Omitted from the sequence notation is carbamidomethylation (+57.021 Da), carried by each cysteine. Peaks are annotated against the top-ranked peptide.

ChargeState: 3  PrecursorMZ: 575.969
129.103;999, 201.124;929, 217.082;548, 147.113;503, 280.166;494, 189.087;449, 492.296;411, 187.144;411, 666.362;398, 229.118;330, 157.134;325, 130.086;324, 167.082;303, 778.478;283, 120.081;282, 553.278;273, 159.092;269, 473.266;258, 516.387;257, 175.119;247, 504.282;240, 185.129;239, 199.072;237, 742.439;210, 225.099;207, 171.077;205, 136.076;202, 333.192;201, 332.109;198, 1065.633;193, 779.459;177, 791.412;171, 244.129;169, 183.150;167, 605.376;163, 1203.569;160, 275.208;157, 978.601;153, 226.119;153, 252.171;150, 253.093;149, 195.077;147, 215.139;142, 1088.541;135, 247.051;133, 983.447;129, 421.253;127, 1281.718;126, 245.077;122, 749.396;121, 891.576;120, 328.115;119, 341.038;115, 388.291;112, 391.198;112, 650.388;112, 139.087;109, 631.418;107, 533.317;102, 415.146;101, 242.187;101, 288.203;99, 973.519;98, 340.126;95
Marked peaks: y1-H2O at 129.10, a2 at 201.12, y1 at 147.11, b2 at 229.12, y1-NH3 at 130.09, y6 at 778.48, immonium F at 120.08, y4 at 516.39, LFDK internal at 504.28, SED internal at 332.11, y9 at 1065.63, y2 at 275.21, y8 at 978.60, y11 at 1281.72, y13++ at 749.40, y7 at 891.58, y3 at 388.29, FDK internal at 391.20, y5 at 631.42, y9++ at 533.32
Proposed peptide: VESEDTSSLFDKLKK
Reliability: confident, 99%
Modified residues: none
Elemental formula: C75H124N18O28
Share of listed intensity explained: 38%
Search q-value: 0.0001
Precursor neutral mass: 1724.885 Da

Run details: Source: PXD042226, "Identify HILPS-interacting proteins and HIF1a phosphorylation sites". The sample material stems from Homo sapiens. The sample: material: in vitro kinase reaction (recombinant GST-HIF1a); treatment: kinase: PLK1 K82R (kinase-dead control). Proteins were proteolysed with trypsin. Mass spectrometer: Q Exactive. Fragmentation method: HCD.